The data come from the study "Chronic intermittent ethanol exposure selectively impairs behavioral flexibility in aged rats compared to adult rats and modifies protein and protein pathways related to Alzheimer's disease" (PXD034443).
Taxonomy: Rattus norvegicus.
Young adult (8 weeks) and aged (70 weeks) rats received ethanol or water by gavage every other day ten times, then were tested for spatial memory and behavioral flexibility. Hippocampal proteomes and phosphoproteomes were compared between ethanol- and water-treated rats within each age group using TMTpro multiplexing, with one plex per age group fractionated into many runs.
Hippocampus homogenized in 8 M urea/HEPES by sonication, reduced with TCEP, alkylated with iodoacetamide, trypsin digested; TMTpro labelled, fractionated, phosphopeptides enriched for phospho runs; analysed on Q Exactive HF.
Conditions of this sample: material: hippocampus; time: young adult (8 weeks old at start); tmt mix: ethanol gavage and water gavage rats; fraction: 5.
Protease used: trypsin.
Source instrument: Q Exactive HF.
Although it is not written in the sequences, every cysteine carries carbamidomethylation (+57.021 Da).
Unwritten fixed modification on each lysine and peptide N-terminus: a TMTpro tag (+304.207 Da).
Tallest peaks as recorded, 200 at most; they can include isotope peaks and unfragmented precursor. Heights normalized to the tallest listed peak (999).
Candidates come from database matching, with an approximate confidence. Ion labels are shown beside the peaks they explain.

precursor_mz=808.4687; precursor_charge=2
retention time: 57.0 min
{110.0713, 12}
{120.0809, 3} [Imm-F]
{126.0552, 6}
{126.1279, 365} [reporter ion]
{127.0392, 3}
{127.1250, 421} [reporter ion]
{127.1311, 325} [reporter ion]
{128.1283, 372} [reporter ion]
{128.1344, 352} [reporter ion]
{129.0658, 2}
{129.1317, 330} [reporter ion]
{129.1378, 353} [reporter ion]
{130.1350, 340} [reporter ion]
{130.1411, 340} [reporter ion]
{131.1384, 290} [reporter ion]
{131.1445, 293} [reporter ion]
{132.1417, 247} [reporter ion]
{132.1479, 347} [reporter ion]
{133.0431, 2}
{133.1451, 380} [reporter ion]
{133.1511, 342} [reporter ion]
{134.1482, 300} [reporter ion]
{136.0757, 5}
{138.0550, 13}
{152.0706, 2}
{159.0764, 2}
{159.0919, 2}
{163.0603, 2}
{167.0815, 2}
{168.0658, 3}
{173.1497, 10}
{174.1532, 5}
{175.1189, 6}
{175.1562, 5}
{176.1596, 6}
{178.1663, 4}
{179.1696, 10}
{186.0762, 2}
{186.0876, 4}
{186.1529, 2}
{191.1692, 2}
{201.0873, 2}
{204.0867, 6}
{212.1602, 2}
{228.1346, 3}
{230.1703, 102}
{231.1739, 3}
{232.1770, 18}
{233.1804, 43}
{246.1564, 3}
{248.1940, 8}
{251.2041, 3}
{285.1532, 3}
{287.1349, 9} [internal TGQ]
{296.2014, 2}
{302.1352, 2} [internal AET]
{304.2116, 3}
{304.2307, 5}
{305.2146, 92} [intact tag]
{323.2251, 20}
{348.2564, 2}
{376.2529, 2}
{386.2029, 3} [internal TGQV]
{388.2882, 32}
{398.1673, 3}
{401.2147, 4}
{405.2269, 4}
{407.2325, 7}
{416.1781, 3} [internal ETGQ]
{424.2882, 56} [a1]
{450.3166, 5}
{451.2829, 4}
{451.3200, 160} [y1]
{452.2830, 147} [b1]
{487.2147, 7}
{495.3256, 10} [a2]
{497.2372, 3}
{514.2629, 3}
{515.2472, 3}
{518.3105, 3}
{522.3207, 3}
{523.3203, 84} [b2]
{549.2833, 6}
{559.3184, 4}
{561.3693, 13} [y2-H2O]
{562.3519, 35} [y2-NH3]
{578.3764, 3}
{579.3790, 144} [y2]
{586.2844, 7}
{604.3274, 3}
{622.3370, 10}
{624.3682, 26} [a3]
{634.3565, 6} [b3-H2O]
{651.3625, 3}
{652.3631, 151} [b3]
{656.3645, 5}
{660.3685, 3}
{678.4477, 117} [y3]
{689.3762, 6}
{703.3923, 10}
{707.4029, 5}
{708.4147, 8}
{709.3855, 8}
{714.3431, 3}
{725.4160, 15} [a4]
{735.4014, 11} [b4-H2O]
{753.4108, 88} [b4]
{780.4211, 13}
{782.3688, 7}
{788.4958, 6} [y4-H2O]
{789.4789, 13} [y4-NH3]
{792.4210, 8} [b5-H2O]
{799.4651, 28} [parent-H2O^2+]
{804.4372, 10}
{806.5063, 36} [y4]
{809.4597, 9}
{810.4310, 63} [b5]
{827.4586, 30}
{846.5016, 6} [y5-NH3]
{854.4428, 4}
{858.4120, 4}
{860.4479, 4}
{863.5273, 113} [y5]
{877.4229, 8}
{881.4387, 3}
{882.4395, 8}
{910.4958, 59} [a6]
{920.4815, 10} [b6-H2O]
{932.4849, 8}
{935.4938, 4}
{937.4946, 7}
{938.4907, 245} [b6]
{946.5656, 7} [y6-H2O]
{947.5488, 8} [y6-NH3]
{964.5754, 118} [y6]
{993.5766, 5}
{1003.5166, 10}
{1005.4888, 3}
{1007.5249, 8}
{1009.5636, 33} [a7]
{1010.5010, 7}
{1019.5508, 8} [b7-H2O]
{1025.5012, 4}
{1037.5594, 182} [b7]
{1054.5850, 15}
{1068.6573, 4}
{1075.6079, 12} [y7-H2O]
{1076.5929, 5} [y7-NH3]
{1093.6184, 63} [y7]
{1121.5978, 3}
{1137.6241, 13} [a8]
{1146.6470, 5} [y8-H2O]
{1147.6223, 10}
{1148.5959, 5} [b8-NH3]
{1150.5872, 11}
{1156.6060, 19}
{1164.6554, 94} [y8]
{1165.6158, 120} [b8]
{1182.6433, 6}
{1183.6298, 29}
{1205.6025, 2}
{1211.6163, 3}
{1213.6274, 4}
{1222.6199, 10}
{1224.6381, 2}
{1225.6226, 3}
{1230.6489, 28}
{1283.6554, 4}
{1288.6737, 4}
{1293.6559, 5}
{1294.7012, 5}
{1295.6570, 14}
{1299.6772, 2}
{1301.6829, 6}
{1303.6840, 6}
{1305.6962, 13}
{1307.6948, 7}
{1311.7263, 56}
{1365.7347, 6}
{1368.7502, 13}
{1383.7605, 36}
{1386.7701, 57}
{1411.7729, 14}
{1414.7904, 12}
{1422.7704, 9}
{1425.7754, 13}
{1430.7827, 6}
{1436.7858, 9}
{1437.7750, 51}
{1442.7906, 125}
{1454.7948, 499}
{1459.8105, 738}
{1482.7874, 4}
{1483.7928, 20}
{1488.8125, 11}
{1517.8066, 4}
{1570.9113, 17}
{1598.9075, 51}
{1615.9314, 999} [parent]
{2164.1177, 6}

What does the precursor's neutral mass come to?
1614.923 Da, the result of (m/z minus 1.00728) times 2.

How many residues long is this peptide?
It contains 9 residues.

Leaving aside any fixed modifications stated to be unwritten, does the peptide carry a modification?
No, none to report.

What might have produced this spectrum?
FAETGQVQK, confident

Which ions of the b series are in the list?
b1, b2, b3, b4, b5, b6, b7 and b8.

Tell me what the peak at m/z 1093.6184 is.
The annotation at m/z 1093.6184 is y7, which stands for the last 7 residues (ETGQVQK), charge 1+.

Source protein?
Clathrin heavy chain 1 (Cltc, P11442), residues 492 to 500.

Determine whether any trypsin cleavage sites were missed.
No missed cleavages.